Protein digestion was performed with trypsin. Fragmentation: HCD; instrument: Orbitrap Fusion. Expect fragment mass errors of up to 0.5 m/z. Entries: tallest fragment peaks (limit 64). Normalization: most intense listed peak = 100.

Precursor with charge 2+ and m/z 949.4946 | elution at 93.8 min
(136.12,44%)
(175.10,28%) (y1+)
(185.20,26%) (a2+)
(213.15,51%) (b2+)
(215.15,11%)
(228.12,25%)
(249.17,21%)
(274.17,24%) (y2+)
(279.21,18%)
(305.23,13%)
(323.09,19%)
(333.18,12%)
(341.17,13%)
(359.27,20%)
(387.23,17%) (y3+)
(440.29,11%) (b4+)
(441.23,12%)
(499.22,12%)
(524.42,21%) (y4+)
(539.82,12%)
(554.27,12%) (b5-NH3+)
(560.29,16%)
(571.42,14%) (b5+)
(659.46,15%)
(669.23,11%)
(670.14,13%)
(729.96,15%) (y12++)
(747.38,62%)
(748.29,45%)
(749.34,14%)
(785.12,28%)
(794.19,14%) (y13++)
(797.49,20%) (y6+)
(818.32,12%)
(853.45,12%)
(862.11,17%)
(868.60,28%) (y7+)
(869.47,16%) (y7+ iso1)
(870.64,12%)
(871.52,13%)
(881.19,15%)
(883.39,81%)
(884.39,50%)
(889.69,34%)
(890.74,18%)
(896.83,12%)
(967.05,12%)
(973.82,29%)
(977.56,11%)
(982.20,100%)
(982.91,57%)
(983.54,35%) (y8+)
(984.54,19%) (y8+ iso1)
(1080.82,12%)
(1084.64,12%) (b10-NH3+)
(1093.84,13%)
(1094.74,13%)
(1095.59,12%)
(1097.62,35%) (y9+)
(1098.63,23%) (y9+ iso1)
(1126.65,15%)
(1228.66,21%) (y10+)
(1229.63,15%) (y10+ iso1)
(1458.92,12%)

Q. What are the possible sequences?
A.
1. VLVQMVMNDASWHLVR (secure, 99%)

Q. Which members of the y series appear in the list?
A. y1, y2, y3, y4, y6, y7, y8, y9, y10, y12 and y13.